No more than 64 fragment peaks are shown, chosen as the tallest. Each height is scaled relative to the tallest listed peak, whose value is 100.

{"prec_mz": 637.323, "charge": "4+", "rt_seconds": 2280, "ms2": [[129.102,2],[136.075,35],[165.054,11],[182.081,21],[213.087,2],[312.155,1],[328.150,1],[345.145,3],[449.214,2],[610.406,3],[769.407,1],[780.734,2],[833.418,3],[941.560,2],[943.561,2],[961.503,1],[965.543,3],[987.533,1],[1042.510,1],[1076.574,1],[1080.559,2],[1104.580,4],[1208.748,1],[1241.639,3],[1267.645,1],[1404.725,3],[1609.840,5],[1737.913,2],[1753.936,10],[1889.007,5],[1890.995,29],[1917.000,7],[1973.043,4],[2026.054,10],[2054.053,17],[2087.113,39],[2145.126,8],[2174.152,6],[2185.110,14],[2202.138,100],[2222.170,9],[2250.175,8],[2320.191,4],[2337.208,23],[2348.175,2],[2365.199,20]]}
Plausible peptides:
* DPVHGDVIKHYKIRSLDNGGYY	90%
Mods: none
Backbone bonds with an ion: 9 of 21
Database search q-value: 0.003
Protein: Tyrosine-protein kinase Lyn (LYN, P07948)
Position in protein: 173-194
Measured neutral mass: 2545.263 Da
Stretches of unproven order: D1-P2, G5-I8, H10-D17, N18-G19
Ion assignments: 2202.138 = b20, 136.075 = Imm-Y, 2337.208 = a21, 182.081 = y1, 2365.199 = b21, 2185.110 = b20-NH3, 2145.126 = b19, 2174.152 = a20, 345.145 = y2, 833.418 = b8, 1080.559 = b10-H2O, 2348.175 = b21-NH3, 213.087 = b2, 449.214 = b4, 1267.645 = y11-H2O, 987.533 = b17^2+, 312.155 = b3, 961.503 = b9

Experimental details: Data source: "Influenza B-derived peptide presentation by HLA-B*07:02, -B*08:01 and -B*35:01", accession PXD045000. The sample originates from Homo sapiens. Sample details: strain: C1R.B*07:02; material: B-lymphoblastoid cells; genotype: transfected with HLA-B*07:02; treatment: uninfected; extract: HLA class I peptides immunopurified with W6/32 antibody; fraction: pool 8. Protease digestion: not performed. Instrument: Q Exactive.